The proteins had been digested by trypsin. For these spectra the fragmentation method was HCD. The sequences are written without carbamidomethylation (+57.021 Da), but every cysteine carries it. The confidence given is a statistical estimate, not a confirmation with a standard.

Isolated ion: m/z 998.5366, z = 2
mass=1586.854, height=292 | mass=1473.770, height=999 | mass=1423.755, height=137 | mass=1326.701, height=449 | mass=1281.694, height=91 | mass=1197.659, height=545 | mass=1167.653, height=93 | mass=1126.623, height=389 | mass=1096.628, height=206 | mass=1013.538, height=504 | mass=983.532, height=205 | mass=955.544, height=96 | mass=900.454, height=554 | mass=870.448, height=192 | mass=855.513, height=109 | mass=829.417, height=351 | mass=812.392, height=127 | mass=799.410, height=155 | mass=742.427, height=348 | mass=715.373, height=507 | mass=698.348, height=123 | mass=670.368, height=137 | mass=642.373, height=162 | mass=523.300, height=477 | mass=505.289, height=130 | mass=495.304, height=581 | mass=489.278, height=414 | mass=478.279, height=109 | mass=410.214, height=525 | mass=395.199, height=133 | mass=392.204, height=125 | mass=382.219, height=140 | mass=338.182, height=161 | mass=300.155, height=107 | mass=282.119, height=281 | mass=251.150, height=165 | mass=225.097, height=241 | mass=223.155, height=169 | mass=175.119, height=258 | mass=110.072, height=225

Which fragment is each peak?
110.07 -> Imm-H, 175.12 -> y1, 223.16 -> int. HI-CO, 225.10 -> int. SH, 251.15 -> int. HI, 282.12 -> int. GSH, 338.18 -> int. SHI, 382.22 -> a4, 392.20 -> b4-H2O, 410.21 -> b4, 489.28 -> y5, 495.30 -> a5, 505.29 -> b5-H2O, 523.30 -> b5, 642.37 -> a6, 670.37 -> b6, 698.35 -> y7-NH3, 715.37 -> y7, 799.41 -> b7, 812.39 -> y8-NH3, 829.42 -> y8, 870.45 -> b8, 900.45 -> y9, 983.53 -> b9, 1013.54 -> y10, 1126.62 -> y11, 1167.65 -> b11, 1197.66 -> y12, 1281.69 -> b12, 1326.70 -> y13, 1473.77 -> y14, 1586.85 -> y15

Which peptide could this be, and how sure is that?
KGSHIFEALLANPEGSGLR
Confidence: 99%
Competing matches: none

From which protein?
Transmembrane and coiled-coil domain-containing protein 2 (TMCO2, Q7Z6W1), residues 94 to 112.

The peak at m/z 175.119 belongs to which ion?
You are looking at y1 at m/z 175.119, which corresponds to the last residue (R), charge 1+.

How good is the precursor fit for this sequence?
Theoretical m/z 998.5342; mass error +2.4 ppm.